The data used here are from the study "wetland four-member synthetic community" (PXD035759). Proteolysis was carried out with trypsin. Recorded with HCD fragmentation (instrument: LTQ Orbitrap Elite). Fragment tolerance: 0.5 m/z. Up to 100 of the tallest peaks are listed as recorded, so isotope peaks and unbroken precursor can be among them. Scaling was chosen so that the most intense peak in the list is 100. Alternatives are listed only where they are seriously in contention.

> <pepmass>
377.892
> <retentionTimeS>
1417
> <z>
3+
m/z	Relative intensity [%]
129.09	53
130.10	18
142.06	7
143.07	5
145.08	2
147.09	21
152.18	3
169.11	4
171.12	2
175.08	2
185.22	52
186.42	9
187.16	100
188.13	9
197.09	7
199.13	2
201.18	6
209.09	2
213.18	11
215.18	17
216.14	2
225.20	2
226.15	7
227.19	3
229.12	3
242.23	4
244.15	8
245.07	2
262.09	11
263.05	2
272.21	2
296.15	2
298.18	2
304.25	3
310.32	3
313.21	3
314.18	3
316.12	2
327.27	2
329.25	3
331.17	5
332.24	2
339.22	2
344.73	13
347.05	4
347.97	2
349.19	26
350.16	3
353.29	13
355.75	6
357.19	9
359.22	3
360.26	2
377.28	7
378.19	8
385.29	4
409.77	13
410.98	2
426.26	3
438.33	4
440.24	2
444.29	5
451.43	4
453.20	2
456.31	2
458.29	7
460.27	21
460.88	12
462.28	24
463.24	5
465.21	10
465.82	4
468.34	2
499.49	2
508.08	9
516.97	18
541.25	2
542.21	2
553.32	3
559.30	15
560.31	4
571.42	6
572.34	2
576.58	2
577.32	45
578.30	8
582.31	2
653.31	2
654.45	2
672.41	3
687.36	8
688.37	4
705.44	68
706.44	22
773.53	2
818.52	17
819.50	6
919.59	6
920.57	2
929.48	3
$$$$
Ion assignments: 129.09 y1-H2O, 147.09 y1, 185.22 a2, 213.18 b2, 244.15 y2-H2O, 262.09 y2, 314.18 b3, 331.17 y3-H2O, 349.19 y3, 350.16 y3 isotope, 353.29 y6(2+), 409.77 y7(2+), 444.29 y4-H2O, 460.27 y8(2+), 462.28 y4, 463.24 y4 isotope, 516.97 y9(2+), 559.30 y5-H2O, 577.32 y5, 578.30 y5 isotope, 687.36 y6-H2O, 705.44 y6, 706.44 y6 isotope, 818.52 y7, 819.50 y7 isotope, 919.59 y8, 920.57 y8 isotope
Rank 1: VLTIKDISDK
Match confidence: almost certain
Lower-ranked matches: n/a
Elemental formula: C50H90N12O17; Backbone bonds with an ion: 9 of 9; Organism: Ruminiclostridium cellulolyticum